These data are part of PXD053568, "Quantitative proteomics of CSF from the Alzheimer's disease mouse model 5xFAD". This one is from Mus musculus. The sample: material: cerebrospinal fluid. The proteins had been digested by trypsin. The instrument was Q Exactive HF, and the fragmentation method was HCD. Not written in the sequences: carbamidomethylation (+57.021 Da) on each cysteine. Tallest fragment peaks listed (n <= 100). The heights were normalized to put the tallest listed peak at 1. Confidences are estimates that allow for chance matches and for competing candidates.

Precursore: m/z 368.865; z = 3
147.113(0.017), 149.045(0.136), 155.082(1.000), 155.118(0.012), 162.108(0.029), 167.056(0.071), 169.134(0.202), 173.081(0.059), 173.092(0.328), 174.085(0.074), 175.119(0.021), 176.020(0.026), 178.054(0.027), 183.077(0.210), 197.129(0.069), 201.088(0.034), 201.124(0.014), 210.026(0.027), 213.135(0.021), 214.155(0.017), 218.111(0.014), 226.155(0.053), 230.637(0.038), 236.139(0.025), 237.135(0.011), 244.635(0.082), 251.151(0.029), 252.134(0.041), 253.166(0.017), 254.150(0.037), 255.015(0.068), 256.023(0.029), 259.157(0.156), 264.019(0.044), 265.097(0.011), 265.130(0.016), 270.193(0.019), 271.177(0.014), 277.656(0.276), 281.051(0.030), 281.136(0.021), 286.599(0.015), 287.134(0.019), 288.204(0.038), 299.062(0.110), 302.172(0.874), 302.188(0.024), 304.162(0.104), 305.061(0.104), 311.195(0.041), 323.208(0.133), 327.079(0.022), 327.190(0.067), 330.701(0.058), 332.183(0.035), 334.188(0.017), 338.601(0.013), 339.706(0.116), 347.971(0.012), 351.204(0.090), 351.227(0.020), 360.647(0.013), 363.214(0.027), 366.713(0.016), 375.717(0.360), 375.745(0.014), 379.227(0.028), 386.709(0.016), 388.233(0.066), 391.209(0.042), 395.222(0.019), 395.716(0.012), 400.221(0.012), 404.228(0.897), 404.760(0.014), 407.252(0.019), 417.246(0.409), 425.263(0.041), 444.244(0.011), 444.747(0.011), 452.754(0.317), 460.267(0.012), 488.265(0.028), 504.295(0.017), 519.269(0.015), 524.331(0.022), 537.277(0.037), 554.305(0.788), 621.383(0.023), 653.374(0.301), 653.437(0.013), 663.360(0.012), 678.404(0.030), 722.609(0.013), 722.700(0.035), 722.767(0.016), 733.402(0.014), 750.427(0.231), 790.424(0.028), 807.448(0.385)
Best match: EAPGPVHLRE
Confidence: almost certain
Modified residues: none; Share of listed intensity explained: 76%; Bonds covered: 7 of 9; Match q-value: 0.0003; Measured neutral mass: 1103.573 Da; Peptide ends: one end was not made by the enzyme; Order not shown by the fragments: E1-A2, R9-E10
Labelled peaks: int(PG) = 155.08, int(PV-CO) = 169.13, a2 = 173.09, b2-H2O = 183.08, int(PV) = 197.13, b2 = 201.09, int(VH) = 237.14, int(HL) = 251.15, int(PGP) = 252.13, int(GPV) = 254.15, int(LR) = 270.19, y4^2 = 277.66, y2-NH3 = 287.13, y8^3 = 302.17, y2 = 304.16, y5^2 = 327.19, int(PVH) = 334.19, int(PGPV) = 351.20, y6-H2O^2 = 366.71, y6^2 = 375.72, int(GPVH) = 391.21, y7-H2O^2 = 395.22, y7-NH3^2 = 395.72, y3-NH3 = 400.22, y7^2 = 404.23, int(HLR) = 407.25, y3 = 417.25, y8-NH3^2 = 444.24, y8-NH3^2 iso1 = 444.75, y8^2 = 452.75, int(PGPVH) = 488.27, y4-NH3 = 537.28, y4 = 554.31, y5 = 653.37, y6-NH3 = 733.40, y6 = 750.43, y7-NH3 = 790.42, y7 = 807.45